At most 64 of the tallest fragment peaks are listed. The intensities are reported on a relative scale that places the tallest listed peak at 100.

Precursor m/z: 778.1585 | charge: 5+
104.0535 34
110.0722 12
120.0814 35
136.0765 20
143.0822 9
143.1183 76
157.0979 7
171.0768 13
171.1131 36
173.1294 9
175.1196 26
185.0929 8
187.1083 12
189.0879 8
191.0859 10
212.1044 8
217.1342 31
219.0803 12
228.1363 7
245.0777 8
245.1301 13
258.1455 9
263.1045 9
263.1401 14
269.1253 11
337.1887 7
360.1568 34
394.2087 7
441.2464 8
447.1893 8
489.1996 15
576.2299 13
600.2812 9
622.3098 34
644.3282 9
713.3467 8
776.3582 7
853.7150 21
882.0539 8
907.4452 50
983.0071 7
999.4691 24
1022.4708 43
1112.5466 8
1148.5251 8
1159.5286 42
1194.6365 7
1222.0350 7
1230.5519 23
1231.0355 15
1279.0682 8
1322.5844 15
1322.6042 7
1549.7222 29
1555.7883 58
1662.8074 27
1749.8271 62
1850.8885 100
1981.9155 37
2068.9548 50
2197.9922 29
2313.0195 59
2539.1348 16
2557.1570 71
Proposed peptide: GLSTADVSPNGIMSPFDESMTSLNLYHDGIDFYHR [99%]
Molecular formula: C170H252N44O57S2
Monoisotopic mass: 3885.7614 Da
Precursor mass error: -1.4 ppm
Backbone bonds with an ion: 22 of 34
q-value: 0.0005
From protein: 6-phospho-beta-glucosidase (A0A3Q9Y1G1)
Position in protein: 33-67
Neutral mass: 3885.756 Da
Residues whose order the peaks leave open: G1-L2, T4-V7, S8-G11, N24-L25, G29-D31, F32-H34
Matched peaks: 175.1196 (y1 +R) | 622.3098 (y4 +FYH) | 907.4452 (y7 +GID) | 1022.4708 (y8 +D) | 1159.5286 (y9 +H) | 1322.5844 (y10 +Y) | 1549.7222 (y12 +NL) | 1662.8074 (y13 +L) | 1749.8271 (y14 +S) | 1850.8885 (y15 +T) | 1981.9155 (y16 +M) | 2068.9548 (y17 +S) | 2197.9922 (y18 +E) | 2313.0195 (y19 +D) | 1230.5519 (y20 2+ +F) | 2557.1570 (y21 +P) | 1279.0682 (y21 2+) | 882.0539 (y22 3+ +S) | 171.1131 (b2 +GL) | 258.1455 (b3 +S) | 644.3282 (b7) | 999.4691 (b11) | 1112.5466 (b12 +I) | 1222.0350 (y20-NH3 2+) | 2539.1348 (y21-H2O) | 713.3467 (b8-H2O) | 143.1183 (a2) | 157.0979 (int. SP-CO) | 171.0768 (int. ST-H2O) | 185.0929 (int. SP) | 187.1083 (int. VS) | 189.0879 (int. ST) | 191.0859 (int. MS-CO) | 212.1044 (int. PN) | 219.0803 (int. MS) | 228.1363 (int. LN) | 245.0777 (int. DE) | 245.1301 (int. IM) | 263.1045 (int. FD) | 269.1253 (int. PNG) | 360.1568 (int. PFD) | 447.1893 (int. SPFD) | 489.1996 (int. PFDE) | 576.2299 (int. PFDES) | 600.2812 (int. PNGIMS) | 104.0535 (immonium M) | 110.0722 (immonium H) | 120.0814 (immonium F) | 136.0765 (immonium Y)

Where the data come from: Material from Bacillus subtilis subsp. subtilis str. 168 was analysed. Recorded for this sample: strain: 168. Proteins were cut into peptides with trypsin. Spectra from Q Exactive.